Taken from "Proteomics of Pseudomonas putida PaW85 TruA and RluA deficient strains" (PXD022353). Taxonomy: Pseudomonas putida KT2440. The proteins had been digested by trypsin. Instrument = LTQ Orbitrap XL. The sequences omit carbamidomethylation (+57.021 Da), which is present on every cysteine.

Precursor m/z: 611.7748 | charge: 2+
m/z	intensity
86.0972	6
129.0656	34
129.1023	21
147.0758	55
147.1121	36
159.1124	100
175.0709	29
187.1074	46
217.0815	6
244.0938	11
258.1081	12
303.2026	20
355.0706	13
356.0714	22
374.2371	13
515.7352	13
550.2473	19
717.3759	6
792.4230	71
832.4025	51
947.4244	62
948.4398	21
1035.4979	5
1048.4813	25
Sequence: SSTDDDDLAGVK
ID confidence: 99%
Chemical formula: C48H79N13O24
Precursor mass error: -0.9 ppm
Backbone bonds with an ion: 7 of 11
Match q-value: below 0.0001
Protein: Ancillary SecYEG translocon subunit (PP_0855, Q88PJ5)
Position in protein: 2-13
Protein's organism: Pseudomonas putida
Order taken from the database: D6-L8, G10-V11
What each peak is:
86.0972	6	Imm-L/I
129.0656	34	AG internal
129.1023	21	y1-H2O
147.0758	55	a2
147.1121	36	y1
159.1124	100	?
175.0709	29	b2
187.1074	46	?
217.0815	6	TD internal
244.0938	11	?
258.1081	12	b3-H2O
303.2026	20	y3
355.0706	13	?
356.0714	22	?
374.2371	13	y4
515.7352	13	y10-H2O 2+
550.2473	19	?
717.3759	6	y7
792.4230	71	?
832.4025	51	y8
947.4244	62	y9
948.4398	21	?
1035.4979	5	?
1048.4813	25	y10